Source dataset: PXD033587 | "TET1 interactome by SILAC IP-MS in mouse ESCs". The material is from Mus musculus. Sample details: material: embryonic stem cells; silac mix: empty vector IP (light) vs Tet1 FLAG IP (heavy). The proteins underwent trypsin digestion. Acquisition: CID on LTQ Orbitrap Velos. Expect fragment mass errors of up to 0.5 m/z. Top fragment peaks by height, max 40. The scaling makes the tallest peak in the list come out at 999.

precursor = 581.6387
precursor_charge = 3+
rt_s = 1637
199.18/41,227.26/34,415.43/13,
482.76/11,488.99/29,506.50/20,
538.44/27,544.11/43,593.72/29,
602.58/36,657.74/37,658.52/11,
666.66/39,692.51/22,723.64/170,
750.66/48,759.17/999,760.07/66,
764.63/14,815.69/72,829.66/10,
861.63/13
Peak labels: 759.17 = y12 2+; 723.64 = y11 2+; 815.69 = y13 2+; 544.11 = y13 3+; 199.18 = a2; 666.66 = y10 2+; 602.58 = y9 2+; 227.26 = b2; 488.99 = y7 2+; 692.51 = y5; 506.50 = y12 3+
Ranking:
- LLANQQVFHISC(cam)FR(+10) (confident, 99%)
Mods: carbamidomethylation on C12 and a heavy SILAC label on R14
Elemental formula: C72[13C]6H121N19[15N]4O20S
Calculated mass: 1741.8962 Da
Explained intensity: 84%
Backbone bonds with an ion: 7 of 13
Species: Mus musculus
Residues the ladder does not order: Q6-V7, F8-H9, I10-R14